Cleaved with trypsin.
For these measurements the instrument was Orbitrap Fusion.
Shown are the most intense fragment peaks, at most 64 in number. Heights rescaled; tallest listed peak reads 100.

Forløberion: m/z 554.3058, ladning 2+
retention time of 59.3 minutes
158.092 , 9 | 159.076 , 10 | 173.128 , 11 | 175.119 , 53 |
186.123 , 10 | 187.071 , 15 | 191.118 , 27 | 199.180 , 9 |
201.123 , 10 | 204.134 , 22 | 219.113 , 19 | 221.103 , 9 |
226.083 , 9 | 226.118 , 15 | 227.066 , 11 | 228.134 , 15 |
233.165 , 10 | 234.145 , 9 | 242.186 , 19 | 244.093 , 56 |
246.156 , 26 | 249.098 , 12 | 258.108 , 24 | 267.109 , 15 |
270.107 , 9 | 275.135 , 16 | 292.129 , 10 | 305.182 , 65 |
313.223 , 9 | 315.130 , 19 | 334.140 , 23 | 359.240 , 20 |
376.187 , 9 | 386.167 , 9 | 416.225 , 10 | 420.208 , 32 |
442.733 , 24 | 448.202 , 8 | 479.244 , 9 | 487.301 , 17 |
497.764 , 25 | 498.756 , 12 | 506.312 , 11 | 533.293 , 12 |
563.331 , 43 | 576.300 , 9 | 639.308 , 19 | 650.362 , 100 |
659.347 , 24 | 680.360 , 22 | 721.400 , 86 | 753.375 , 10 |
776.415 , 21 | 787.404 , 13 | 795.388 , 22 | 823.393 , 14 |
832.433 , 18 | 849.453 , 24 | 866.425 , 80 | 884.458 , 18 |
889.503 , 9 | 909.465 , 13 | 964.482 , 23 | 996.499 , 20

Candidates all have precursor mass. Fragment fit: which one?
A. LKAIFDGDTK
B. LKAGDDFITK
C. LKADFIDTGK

C

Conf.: 0.99
Explained peaks: 204.134 y2, 305.182 y3, 420.208 y4, 533.293 y5, 680.360 y6, 795.388 y7, 866.425 y8, 497.764 y9²⁺, 242.186 b2, 313.223 b3, 186.123 y2-H2O, 334.140 ADF internal, 376.187 DFI internal
Probably co-isolated: AADQASGFLAR, charge 2, m/z 553.78; its peaks: 175.119 y1, 246.156 y2, 258.108 b3, 359.240 y3, 386.167 b4, 506.312 y4, 563.331 y5, 650.362 y6, 721.400 y7, 849.453 y8, 964.482 y9